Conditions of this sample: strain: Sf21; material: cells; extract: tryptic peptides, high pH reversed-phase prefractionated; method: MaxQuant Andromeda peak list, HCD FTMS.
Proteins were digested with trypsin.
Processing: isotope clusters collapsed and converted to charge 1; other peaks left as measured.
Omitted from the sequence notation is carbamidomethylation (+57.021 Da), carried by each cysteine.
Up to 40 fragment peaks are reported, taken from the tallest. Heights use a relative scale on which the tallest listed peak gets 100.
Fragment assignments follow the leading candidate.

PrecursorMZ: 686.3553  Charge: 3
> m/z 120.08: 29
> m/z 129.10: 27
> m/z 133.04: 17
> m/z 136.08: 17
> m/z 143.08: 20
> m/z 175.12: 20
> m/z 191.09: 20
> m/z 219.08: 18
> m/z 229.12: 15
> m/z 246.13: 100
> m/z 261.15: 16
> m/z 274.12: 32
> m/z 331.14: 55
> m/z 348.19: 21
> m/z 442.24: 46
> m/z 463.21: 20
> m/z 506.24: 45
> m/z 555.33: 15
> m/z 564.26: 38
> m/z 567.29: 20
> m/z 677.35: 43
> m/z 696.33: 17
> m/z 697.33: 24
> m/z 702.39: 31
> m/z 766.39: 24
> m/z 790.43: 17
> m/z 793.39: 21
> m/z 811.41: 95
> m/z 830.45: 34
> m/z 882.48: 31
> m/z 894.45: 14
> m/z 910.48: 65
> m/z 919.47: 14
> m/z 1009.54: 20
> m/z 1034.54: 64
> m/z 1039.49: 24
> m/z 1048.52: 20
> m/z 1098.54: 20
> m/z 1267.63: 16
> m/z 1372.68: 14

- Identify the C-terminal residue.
  Lysine [K].

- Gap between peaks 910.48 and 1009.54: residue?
  A difference of 99.06 is observed; it matches valine (V), residue mass 99.07.

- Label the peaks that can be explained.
  261.15: y2, 348.19: y3, 463.21: y4, 564.26: y5, 677.35: y6, 790.43: y7, 919.47: y8, 1048.52: y9, 811.41: b7, 910.48: b8, 1009.54: b9, 1267.63: b11, 129.10: y1-H2O, 274.12: y5-NH3^2, 793.39: b7-H2O, 882.48: a8

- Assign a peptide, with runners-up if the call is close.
  1. NERPVSQVVEEIITDSNK (firm, 99%)

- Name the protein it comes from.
  Spectrin beta chain, non-erythrocytic 2 (LOC118267743, A0A9R0DMT1, Spodoptera frugiperda), residues 2125 to 2142; it is shared, with other genes numbering 1.

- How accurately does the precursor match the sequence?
  The m/z calculates to 686.3552, so the error is +0.2 ppm.

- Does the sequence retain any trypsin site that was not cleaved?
  No site was missed.

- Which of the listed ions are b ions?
  b7, b8, b9 and b11.